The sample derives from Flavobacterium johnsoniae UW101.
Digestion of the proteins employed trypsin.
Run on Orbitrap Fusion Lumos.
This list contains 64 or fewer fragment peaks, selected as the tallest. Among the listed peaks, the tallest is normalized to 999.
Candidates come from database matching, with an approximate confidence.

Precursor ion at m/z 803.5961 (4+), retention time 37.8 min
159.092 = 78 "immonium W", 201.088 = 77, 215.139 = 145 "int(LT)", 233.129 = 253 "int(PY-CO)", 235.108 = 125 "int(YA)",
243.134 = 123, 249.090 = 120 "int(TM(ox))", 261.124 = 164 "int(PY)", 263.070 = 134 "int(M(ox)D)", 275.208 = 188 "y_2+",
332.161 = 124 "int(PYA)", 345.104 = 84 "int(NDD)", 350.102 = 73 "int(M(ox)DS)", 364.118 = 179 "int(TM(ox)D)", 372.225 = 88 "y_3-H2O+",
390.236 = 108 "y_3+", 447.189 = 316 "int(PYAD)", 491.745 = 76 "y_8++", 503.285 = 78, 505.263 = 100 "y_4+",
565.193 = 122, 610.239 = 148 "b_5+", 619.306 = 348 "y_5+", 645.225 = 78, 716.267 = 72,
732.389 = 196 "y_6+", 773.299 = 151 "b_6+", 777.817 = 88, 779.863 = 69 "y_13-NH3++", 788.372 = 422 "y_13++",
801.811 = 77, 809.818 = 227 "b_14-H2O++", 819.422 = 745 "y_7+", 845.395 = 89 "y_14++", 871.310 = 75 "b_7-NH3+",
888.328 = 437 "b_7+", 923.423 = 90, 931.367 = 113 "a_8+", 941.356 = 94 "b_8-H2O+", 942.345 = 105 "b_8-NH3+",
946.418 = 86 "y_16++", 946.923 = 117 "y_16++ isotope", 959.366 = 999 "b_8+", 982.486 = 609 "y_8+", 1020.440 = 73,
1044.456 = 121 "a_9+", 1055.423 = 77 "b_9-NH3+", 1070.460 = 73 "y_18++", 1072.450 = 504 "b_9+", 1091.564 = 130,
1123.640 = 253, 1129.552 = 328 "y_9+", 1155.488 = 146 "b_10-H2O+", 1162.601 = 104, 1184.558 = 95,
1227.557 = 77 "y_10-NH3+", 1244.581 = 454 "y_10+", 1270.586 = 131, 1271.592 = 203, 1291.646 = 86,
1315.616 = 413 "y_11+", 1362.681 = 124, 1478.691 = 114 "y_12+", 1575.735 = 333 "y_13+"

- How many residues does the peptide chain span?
  Residue count: 27.

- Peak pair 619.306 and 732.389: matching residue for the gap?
  Peak-to-peak difference 113.083; matches leucine or isoleucine (L/I), residue mass 113.084.

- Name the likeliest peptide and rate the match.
  GWDHNYDALTM(ox)DSNPYADFYSINDDKK
How sure: 99%

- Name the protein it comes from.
  T9SS type A sorting domain-containing protein (Fjoh_3108, A5FF99), residues 83 to 109.